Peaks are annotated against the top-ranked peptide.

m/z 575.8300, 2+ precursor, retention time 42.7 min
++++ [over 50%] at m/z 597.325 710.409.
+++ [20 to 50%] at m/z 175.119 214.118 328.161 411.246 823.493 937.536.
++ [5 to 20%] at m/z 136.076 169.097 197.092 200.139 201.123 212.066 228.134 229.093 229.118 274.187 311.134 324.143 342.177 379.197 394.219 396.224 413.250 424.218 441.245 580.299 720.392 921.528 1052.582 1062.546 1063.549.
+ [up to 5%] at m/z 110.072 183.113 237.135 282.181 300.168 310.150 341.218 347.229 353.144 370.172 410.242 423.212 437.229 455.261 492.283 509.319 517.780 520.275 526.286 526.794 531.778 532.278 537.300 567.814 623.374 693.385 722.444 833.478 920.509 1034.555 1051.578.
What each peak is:
110.072	imm(H)
175.119	y1
197.092	b2-NH3
200.139	int(NL-CO)
214.118	b2
228.134	int(NL)
229.093	int(NN)
237.135	int(HV)
274.187	y2
300.168	a3
310.150	b3-H2O
311.134	b3-NH3
324.143	int(WH)
328.161	b3
341.218	int(NLI)
342.177	int(NNL)
394.219	y3-NH3
411.246	y3
413.250	a4
423.212	int(WHV)
424.218	b4-NH3
437.229	int(IWH)
441.245	b4
455.261	int(NNLI)
517.780	y8-NH3^2
537.300	b5-NH3
580.299	y4-NH3
597.325	y4
693.385	y5-NH3
710.409	y5
823.493	y6
920.509	y7-NH3
937.536	y7
1034.555	y8-NH3
1051.578	y8
1052.582	y8 13C
Sequence: VNNLIWHVR (0.99)
PTMs: none | Error: +4.1 ppm | Intensity explained: 81% | Species: Homo sapiens | Measured neutral mass: 1149.645 Da

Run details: The analysed material came from Homo sapiens. Digestion enzyme: trypsin. These are HCD spectra.